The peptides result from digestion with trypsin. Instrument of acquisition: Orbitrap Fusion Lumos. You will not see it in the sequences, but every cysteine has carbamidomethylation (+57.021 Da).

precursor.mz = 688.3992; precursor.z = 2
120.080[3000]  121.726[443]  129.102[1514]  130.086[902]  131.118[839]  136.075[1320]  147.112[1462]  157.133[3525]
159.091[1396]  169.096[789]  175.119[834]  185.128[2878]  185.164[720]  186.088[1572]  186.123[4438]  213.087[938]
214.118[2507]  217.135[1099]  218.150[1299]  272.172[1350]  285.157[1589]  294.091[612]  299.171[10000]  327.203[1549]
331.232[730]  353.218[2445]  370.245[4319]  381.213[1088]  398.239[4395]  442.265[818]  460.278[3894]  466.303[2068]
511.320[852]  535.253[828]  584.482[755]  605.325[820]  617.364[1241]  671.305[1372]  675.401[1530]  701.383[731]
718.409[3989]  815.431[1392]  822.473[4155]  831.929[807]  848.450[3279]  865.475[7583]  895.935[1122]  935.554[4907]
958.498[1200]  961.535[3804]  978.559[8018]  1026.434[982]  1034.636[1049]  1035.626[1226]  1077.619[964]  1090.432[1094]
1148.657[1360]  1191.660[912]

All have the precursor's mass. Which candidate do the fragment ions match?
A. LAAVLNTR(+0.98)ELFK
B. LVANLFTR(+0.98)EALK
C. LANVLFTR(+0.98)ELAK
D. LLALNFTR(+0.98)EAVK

The peptide is LANVLFTR(+0.98)ELAK (C). Per candidate, the matched b and y ions number 3 for A, 9 for B, 14 for C and 1 for D.

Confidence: fairly confident, 90%
Assignments:
Imm-F 120.080
y1-H2O 129.102
y1-NH3 130.086
y1 147.112
a2 157.133
b2 185.128
int(AN) 186.088
int(NV-CO) 186.123
int(NV) 214.118
y2 218.150
int(ANV) 285.157
b3 299.171
int(NVL) 327.203
y3 331.232
a4 370.245
b4-NH3 381.213
b4 398.239
y4-H2O 442.265
y4 460.278
b5 511.320
int(FTR(+0.98)E) 535.253
y5 617.364
y6-NH3 701.383
y6 718.409
y7-NH3 848.450
y7 865.475
y8-NH3 961.535
y8 978.559
y9 1077.619
y10 1191.660